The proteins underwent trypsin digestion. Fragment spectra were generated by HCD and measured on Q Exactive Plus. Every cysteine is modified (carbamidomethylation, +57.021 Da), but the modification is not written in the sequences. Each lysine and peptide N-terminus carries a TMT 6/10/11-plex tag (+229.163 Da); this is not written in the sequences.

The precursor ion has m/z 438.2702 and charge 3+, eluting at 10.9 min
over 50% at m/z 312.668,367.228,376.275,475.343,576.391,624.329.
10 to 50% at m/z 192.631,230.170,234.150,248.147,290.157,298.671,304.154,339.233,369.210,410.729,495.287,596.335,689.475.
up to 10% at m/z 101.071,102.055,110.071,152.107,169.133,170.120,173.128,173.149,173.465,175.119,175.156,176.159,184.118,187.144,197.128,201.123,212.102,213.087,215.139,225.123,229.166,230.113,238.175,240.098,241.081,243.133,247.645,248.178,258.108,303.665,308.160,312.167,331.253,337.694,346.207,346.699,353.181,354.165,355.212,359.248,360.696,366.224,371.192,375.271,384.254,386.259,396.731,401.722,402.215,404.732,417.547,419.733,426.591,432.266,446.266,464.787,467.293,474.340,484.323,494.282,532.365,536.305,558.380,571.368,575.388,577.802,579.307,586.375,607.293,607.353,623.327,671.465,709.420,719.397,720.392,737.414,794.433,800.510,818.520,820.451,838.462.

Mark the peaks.
376.275  y1 +K
475.343  y2 +V
238.175  y2^2
576.391  y3 +T
689.475  y4 +L
818.520  y5 +E
367.228  b1 +H
184.118  b1^2
495.287  b2 +Q
248.147  b2^2
624.329  b3 +E
312.668  b3^2
737.414  b4 +L
369.210  b4^2
838.462  b5 +T
419.733  b5^2
359.248  y1-NH3
558.380  y3-H2O
671.465  y4-H2O
800.510  y5-H2O
464.787  y6-H2O^2
303.665  b3-H2O^2
304.154  b3-NH3^2
719.397  b4-H2O
720.392  b4-NH3
360.696  b4-NH3^2
820.451  b5-H2O
410.729  b5-H2O^2
339.233  a1
467.293  a2
596.335  a3
709.420  a4
432.266  prec-H2O^3
173.128  int TV-CO
187.144  int LT-CO
197.128  int LT-H2O
201.123  int TV
215.139  int LT
225.123  int EL-H2O
230.113  int QE-CO
240.098  int QE-H2O
243.133  int EL
258.108  int QE
353.181  int QEL-H2O
371.192  int QEL
101.071  imm. Q
102.055  imm. E
110.071  imm. H
230.170  intact tag

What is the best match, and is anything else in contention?
1. HQELTVK (0.99)

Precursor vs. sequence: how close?
Theory gives m/z 438.2712; the error is then -2.2 ppm.

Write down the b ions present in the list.
b1, b2, b3, b4 and b5.

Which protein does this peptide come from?
RNA helicase (CTHT_0052410, G0SDN5, Chaetomium thermophilum), residues 378 to 384.

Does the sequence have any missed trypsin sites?
No, none.